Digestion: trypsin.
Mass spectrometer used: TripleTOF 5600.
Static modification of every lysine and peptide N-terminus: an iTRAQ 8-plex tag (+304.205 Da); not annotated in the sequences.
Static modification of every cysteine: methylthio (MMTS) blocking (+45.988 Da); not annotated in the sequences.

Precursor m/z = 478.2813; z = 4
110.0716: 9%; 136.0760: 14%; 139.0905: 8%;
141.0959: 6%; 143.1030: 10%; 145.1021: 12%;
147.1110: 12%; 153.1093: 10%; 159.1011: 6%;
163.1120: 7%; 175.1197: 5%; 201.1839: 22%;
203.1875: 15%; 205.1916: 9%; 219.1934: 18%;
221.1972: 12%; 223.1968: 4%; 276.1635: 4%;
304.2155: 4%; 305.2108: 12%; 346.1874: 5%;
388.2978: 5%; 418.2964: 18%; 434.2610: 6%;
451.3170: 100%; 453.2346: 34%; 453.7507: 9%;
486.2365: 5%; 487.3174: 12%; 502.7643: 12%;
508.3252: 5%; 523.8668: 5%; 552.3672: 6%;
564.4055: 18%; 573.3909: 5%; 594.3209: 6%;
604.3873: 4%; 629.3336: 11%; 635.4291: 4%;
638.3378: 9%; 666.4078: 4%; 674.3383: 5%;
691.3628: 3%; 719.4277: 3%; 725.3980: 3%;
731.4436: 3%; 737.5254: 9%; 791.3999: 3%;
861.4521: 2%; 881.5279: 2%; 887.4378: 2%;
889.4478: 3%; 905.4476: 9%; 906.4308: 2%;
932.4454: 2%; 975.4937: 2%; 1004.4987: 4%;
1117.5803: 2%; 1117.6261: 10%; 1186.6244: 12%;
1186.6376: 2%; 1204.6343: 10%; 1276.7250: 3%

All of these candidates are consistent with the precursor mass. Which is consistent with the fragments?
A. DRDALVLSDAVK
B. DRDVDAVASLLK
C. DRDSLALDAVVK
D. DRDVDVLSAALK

D, DRDVDVLSAALK. Count of matched b and y ions: 3 for A, 6 for B, 3 for C and 11 for D.

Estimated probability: 0.99
Ions assigned:
451.3170,y(1)
453.2346,b(5)++
564.4055,y(2)
502.7643,b(6)++
305.2108,cleaved tag
629.3336,b(9)-H2O++
1204.6343,b(8)
1117.6261,b(7)
905.4476,b(5)
638.3378,b(9)++
594.3209,b(8)-NH3++
346.1874,b(3)++
674.3383,b(3)-NH3
635.4291,y(3)
691.3628,b(3)
887.4378,b(5)-H2O
1186.6376,b(8)-H2O